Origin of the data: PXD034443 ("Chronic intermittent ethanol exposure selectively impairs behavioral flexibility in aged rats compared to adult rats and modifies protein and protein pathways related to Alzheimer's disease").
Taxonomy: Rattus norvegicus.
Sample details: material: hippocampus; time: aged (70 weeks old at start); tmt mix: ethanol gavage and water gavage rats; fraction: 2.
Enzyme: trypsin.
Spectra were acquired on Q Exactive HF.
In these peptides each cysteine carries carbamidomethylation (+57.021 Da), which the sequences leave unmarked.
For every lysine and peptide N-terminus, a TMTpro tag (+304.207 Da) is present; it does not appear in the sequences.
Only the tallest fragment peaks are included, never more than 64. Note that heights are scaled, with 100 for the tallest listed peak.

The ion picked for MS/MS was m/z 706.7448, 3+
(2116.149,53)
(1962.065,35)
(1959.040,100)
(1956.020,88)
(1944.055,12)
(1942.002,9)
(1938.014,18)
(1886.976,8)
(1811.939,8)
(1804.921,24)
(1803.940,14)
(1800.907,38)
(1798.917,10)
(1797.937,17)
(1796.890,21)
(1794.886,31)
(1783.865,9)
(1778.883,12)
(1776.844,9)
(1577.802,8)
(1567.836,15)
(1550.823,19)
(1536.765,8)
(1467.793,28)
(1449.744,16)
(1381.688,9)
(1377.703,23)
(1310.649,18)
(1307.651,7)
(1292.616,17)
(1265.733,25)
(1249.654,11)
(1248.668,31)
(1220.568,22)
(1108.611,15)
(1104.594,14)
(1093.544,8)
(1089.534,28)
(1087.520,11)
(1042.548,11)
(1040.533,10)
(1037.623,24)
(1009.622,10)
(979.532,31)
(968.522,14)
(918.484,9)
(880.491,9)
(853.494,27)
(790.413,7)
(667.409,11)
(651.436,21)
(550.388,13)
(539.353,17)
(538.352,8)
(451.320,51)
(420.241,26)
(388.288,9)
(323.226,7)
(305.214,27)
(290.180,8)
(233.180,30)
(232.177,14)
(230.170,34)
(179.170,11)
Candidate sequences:
* KNGEIDSDTVK 0.99
Modifications: only the fixed ones; Chemical formula: C73[13C]21H159N17[15N]6O30; Precursor mass error: -1.1 ppm; From protein: ATP-dependent 6-phosphofructokinase, platelet type (Pfkp, P47860)
Identified fragments: {"cleaved tag": 305.214, "y1": 451.320, "y2": 550.388, "y3": 651.436, "y5": 853.494, "y6": 968.522, "a4": 1009.622, "b4": 1037.623, "y9-H2O": 1249.654, "b6": 1265.733, "b8": 1467.793, "b9-H2O": 1550.823}